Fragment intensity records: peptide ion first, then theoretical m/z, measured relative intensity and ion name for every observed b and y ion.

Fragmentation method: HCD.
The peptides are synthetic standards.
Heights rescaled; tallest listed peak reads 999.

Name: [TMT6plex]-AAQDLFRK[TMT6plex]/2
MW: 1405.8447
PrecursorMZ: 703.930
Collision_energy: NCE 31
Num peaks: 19
301.207 320 b1
372.244 160 b2
376.276 649 y1
396.768 320 y4++
454.282 50 y5++
500.303 130 b3
516.295 140 b7++
518.311 40 y6++
532.377 70 y2
553.830 60 y7++
615.330 999 b4
679.445 50 y3
728.414 90 b5
792.529 799 y4
875.482 80 b6
907.556 90 y5
1031.583 350 b7
1035.615 110 y6
1106.652 300 y7

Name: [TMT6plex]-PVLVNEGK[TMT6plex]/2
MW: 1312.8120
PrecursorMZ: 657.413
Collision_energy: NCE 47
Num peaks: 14
327.223 80 b1
376.276 320 y1
388.229 20 y5++
426.291 999 b2
433.297 410 y2
539.375 659 b3
562.340 150 y3
638.444 160 b4
676.383 260 y4
752.487 80 b5
775.451 140 y5
881.529 30 b6
888.535 100 y6
987.604 20 y7

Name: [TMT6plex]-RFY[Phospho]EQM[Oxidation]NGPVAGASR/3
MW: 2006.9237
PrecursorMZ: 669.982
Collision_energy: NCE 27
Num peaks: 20
175.119 170 y1
267.173 50 b2++
329.188 170 y7++
357.698 70 y8++
388.688 60 b3++
390.210 300 y4
453.210 250 b4++
461.247 470 y5
517.239 370 b5++
560.315 100 y6
590.757 559 b6++
647.778 659 b7++
657.368 679 y7
676.289 999 b8++
714.389 529 y8
774.349 290 b10++
809.868 130 b11++
828.432 300 y9
873.897 70 b13++
1033.471 70 b5

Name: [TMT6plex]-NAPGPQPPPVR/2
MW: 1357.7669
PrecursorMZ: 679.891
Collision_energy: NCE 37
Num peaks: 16
175.119 320 y1
344.213 500 b1
371.240 30 y3
415.250 529 b2
468.293 90 y4
472.769 30 y9++
512.303 40 b3
565.346 370 y5
569.324 230 b4
666.377 30 b5
790.457 100 y7
794.436 569 b6
847.478 130 y8
891.489 30 b7
944.531 999 y9
1015.568 260 y10

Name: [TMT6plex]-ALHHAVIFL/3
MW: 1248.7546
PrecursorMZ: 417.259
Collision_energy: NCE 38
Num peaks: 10
132.102 170 y1
276.179 20 b3++
279.170 50 y2
301.207 30 b1
344.708 939 b4++
380.227 999 b5++
414.291 130 b2
429.761 220 b6++
551.350 589 b3
688.409 20 b4

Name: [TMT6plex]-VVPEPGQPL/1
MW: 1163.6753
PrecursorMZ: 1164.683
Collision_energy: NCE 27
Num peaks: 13
229.155 40 y2
329.239 230 b1
428.307 999 b2
511.287 569 y5
525.360 40 b3
640.330 10 y6
654.402 999 b4
737.383 859 y7
751.455 20 b5
808.477 90 b6
836.451 210 y8
936.535 889 b7
1033.588 20 b8